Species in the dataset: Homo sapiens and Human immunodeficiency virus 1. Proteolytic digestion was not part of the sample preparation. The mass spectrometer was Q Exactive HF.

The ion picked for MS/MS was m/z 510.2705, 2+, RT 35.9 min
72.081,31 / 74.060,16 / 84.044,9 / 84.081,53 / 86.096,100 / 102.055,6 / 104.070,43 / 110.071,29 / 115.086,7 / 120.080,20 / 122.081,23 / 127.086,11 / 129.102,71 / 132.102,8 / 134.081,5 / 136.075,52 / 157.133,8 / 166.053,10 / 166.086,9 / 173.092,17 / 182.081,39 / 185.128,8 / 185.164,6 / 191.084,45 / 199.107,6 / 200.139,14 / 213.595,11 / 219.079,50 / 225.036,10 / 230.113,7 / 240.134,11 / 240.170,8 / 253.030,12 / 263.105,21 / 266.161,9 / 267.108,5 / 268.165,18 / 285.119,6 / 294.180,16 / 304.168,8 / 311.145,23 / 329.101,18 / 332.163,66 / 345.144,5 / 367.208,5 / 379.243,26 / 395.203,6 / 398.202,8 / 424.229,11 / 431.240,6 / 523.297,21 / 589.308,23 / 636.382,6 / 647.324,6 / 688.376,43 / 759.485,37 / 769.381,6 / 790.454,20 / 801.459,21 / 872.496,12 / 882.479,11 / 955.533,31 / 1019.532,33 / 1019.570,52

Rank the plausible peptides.
M[Oxidation]AIVGTHKF
Confidence in the match: high

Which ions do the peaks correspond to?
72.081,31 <Imm-V> / 74.060,16 <Imm-T> / 84.044,9 <unknown> / 84.081,53 <Imm-K-NH3> / 86.096,100 <Imm-L/I> / 102.055,6 <unknown> / 104.070,43 <unknown> / 110.071,29 <Imm-H> / 115.086,7 <unknown> / 120.080,20 <Imm-F> / 122.081,23 <unknown> / 127.086,11 <unknown> / 129.102,71 <unknown> / 132.102,8 <unknown> / 134.081,5 <unknown> / 136.075,52 <unknown> / 157.133,8 <unknown> / 166.053,10 <unknown> / 166.086,9 <y1> / 173.092,17 <unknown> / 182.081,39 <unknown> / 185.128,8 <unknown> / 185.164,6 <unknown> / 191.084,45 <a2> / 199.107,6 <unknown> / 200.139,14 <unknown> / 213.595,11 <unknown> / 219.079,50 <b2> / 225.036,10 <unknown> / 230.113,7 <unknown> / 240.134,11 <unknown> / 240.170,8 <unknown> / 253.030,12 <unknown> / 263.105,21 <unknown> / 266.161,9 <unknown> / 267.108,5 <unknown> / 268.165,18 <b3-CH4SO> / 285.119,6 <unknown> / 294.180,16 <y2> / 304.168,8 <a3> / 311.145,23 <unknown> / 329.101,18 <unknown> / 332.163,66 <b3> / 345.144,5 <unknown> / 367.208,5 <int(THK)> / 379.243,26 <unknown> / 395.203,6 <int(VGTH)> / 398.202,8 <unknown> / 424.229,11 <int(GTHK)> / 431.240,6 <unknown> / 523.297,21 <unknown> / 589.308,23 <unknown> / 636.382,6 <unknown> / 647.324,6 <unknown> / 688.376,43 <y6> / 759.485,37 <unknown> / 769.381,6 <unknown> / 790.454,20 <b8-CH4SO> / 801.459,21 <y7> / 872.496,12 <y8> / 882.479,11 <unknown> / 955.533,31 <unknown> / 1019.532,33 <parent> / 1019.570,52 <unknown>

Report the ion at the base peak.
The signal at m/z 86.096 is annotated Imm-L/I: the immonium ion of leucine or isoleucine.

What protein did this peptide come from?
Monocarboxylate transporter 4 (SLC16A3, O15427, Homo sapiens), residues 344 to 352.

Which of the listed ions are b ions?
b2 and b3.

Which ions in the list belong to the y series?
y1, y2, y6, y7 and y8.